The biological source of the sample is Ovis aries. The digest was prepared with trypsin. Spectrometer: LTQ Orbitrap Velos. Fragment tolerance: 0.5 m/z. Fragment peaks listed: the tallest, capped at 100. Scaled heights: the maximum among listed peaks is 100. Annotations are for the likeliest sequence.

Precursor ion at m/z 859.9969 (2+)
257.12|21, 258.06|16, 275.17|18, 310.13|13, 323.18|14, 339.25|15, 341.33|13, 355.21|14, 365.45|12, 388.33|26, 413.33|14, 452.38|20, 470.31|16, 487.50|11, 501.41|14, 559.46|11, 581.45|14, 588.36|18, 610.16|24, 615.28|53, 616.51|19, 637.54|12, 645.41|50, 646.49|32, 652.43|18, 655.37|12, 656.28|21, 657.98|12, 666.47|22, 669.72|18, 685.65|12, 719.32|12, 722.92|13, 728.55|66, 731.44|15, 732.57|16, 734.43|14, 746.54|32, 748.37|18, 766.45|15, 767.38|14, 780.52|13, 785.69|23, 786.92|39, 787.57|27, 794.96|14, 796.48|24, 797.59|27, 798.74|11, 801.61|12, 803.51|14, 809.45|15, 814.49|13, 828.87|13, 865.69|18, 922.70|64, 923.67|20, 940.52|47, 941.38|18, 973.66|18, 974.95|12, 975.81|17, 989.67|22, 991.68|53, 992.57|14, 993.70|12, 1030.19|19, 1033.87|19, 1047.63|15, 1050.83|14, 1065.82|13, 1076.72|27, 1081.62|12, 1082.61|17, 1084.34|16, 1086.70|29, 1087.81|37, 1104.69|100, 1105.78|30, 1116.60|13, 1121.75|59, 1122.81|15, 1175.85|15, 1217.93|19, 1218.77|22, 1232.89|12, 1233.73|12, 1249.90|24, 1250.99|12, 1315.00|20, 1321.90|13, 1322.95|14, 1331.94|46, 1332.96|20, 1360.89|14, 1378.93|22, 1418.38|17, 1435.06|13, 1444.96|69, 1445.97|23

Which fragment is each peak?
y2 275.17 | b3 341.33 | y3 388.33 | b4-18 452.38 | b4 470.31 | y4 501.41 | b5-17 581.45 | b6-17 652.43 | y6 728.55 | y12^2 746.54 | b7-17 780.52 | b7 797.59 | b7 13C 798.74 | y7 922.70 | y7 13C 923.67 | b8-18 973.66 | b8 991.68 | b8 13C 992.57 | y8 1050.83 | b9-18 1086.70 | b9 1104.69 | b9 13C 1105.78 | y9 1121.75 | y9 13C 1122.81 | b10 1218.77 | y10 1249.90 | y10 13C 1250.99 | b11 1331.94 | b11 13C 1332.96 | y11-18 1360.89 | y11 1378.93 | b12 1444.96 | b12 13C 1445.97

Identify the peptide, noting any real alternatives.
KVIEQAQH[+57.0215]INLLQK
Probability: 90%

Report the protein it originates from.
Fibrinogen alpha chain (JEQ12_007053, A0A835ZZ97), residues 173 to 186 (shared; other genes: 1).

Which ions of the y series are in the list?
y2, y3, y4, y6, y7, y8, y9, y10, y11 and y12.